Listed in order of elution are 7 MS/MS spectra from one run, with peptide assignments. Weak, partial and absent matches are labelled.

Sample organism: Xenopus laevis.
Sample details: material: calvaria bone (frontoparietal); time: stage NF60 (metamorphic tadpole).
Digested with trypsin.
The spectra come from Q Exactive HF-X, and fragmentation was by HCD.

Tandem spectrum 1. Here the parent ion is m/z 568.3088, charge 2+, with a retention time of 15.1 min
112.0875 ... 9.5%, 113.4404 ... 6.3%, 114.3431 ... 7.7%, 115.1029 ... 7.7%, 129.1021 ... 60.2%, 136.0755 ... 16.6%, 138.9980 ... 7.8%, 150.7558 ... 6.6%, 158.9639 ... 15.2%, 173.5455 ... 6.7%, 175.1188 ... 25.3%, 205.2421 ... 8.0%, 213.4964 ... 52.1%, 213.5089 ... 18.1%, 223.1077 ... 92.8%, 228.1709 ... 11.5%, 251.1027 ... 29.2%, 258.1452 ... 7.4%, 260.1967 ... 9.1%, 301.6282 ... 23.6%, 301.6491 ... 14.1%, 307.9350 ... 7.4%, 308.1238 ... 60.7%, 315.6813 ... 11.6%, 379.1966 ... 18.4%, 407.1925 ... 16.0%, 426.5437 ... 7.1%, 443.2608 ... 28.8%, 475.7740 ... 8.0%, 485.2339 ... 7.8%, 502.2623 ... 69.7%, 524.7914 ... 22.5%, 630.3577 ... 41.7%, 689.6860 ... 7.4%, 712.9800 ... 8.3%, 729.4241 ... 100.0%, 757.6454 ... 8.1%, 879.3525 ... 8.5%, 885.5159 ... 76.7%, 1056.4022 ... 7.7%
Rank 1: SYGVVKPTER, probability 98%
Modified residues: none | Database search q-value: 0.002 | Neutral mass: 1134.603 Da
Explained peaks: 112.0875 imm. R-17, 136.0755 imm. Y, 175.1188 y1, 223.1077 a2, 228.1709 internal-VK, 251.1027 b2, 308.1238 b3, 315.6813 y5^2+, 379.1966 a4, 407.1925 b4, 443.2608 y8^2+, 485.2339 y4-17, 502.2623 y4, 524.7914 y9^2+, 630.3577 y5, 729.4241 y6, 885.5159 y8

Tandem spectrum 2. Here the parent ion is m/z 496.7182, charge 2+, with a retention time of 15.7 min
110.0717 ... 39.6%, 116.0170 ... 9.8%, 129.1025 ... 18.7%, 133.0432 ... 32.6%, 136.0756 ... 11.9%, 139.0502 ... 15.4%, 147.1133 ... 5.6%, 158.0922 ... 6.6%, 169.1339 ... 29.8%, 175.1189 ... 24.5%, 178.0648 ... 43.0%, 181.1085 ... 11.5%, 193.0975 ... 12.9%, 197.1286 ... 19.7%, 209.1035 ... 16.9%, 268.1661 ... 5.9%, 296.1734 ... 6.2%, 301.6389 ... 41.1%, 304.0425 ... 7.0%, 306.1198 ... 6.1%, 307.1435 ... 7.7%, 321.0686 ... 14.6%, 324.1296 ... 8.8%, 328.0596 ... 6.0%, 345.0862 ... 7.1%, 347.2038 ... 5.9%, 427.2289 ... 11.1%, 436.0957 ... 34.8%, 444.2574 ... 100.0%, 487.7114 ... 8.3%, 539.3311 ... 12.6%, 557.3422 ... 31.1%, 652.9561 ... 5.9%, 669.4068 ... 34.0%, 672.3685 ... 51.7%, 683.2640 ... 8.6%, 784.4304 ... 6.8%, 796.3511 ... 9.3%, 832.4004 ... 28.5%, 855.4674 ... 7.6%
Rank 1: C(+57.02)C(+57.02)DIPATR, probability 98%
Modified residues: carbamidomethylation on C1 and carbamidomethylation on C2 | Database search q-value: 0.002 | Neutral mass: 991.422 Da
Explained peaks: 133.0432 a1, 158.0922 y1-17, 175.1189 y1, 321.0686 b2, 347.2038 y3, 427.2289 y4-17, 436.0957 b3, 444.2574 y4, 487.7114 parent-18^2+, 539.3311 y5-18, 557.3422 y5, 672.3685 y6, 832.4004 y7

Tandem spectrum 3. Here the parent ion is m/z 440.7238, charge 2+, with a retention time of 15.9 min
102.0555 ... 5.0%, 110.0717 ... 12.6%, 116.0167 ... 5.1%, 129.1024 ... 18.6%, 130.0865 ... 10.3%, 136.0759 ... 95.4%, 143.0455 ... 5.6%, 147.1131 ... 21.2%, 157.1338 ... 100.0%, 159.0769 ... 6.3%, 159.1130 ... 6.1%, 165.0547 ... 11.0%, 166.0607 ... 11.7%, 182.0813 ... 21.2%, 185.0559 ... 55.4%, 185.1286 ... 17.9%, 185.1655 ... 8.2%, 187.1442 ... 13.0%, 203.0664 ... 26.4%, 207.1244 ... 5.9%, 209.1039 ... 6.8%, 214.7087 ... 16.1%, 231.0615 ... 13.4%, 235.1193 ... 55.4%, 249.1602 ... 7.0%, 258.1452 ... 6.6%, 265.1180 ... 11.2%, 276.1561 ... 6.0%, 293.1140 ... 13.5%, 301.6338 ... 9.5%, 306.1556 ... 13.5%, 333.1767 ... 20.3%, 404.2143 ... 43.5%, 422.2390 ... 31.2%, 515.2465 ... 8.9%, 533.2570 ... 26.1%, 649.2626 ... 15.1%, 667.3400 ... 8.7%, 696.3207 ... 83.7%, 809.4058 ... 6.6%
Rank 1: ALYEAGEK, probability 99%
Modified residues: none | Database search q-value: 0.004 | Neutral mass: 879.433 Da
Explained peaks: 102.0555 imm. E, 129.1024 y1-18, 130.0865 y1-17, 136.0759 imm. Y, 147.1131 y1, 157.1338 a2, 185.1286 b2, 258.1452 y2-18, 265.1180 internal-YE-28, 276.1561 y2, 293.1140 internal-YE, 333.1767 y3, 404.2143 y4, 515.2465 y5-18, 533.2570 y5, 696.3207 y6, 809.4058 y7

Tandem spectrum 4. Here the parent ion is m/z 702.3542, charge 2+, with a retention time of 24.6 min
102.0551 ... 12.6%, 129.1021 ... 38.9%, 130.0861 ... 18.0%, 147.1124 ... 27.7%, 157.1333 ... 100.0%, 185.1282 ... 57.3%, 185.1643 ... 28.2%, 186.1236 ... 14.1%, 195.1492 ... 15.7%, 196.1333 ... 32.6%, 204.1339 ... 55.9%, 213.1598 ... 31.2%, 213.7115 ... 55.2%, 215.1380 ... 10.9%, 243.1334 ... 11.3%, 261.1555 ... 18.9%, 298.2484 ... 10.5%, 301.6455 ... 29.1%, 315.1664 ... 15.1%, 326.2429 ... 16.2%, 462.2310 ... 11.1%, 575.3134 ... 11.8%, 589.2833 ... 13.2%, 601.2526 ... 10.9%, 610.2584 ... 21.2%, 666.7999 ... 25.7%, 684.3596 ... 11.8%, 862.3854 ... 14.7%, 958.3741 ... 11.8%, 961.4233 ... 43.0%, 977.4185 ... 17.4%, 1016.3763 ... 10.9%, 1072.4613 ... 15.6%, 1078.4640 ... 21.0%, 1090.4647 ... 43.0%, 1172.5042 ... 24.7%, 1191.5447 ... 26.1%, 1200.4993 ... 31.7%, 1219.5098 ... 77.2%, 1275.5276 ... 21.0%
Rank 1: not identified
Neutral mass: 1402.694 Da

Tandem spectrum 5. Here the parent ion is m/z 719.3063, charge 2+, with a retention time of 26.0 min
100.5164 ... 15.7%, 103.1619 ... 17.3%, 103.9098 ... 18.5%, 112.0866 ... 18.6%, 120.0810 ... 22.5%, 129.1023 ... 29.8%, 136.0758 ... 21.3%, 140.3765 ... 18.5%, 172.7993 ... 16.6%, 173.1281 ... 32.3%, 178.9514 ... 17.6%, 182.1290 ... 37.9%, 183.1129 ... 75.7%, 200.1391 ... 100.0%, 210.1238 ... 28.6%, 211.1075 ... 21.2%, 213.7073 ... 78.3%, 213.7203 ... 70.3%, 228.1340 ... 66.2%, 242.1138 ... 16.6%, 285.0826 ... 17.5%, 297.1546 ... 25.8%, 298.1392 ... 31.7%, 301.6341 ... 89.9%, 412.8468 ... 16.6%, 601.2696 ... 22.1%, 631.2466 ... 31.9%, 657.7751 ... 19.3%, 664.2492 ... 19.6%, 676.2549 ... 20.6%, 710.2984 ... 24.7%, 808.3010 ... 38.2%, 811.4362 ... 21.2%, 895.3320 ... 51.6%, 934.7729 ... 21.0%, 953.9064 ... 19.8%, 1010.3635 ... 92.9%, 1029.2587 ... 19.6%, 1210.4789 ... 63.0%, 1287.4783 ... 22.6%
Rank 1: no reliable match
Neutral mass: 1436.598 Da

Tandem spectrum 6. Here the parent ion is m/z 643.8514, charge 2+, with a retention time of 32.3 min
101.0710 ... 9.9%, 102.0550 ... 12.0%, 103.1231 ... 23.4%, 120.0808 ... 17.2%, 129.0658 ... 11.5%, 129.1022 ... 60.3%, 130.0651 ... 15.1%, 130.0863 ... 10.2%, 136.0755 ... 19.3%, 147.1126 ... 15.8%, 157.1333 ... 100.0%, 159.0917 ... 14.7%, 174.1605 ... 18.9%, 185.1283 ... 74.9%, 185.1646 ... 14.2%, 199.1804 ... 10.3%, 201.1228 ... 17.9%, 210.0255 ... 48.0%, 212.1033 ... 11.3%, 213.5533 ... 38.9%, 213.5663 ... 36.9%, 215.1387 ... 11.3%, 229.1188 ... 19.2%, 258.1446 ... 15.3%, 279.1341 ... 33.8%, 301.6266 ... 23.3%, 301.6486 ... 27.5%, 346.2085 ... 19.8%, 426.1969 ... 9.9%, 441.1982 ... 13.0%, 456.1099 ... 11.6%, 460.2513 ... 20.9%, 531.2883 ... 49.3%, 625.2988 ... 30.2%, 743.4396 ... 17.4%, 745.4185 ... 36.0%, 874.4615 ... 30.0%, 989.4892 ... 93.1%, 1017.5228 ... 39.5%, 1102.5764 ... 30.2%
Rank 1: unassigned
Neutral mass: 1285.688 Da

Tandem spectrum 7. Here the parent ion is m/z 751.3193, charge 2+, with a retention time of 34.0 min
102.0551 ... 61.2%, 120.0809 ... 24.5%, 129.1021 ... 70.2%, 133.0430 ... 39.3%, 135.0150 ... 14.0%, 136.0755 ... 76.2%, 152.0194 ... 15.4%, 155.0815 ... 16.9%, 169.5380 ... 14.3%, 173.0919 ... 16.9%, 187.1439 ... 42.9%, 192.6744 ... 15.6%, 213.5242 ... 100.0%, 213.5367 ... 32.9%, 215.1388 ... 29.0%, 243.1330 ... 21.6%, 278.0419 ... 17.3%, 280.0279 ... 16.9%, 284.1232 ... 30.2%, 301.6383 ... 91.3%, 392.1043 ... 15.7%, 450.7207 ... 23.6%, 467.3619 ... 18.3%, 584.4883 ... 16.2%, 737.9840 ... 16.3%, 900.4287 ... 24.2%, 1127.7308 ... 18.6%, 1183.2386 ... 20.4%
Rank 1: unassigned
Neutral mass: 1500.624 Da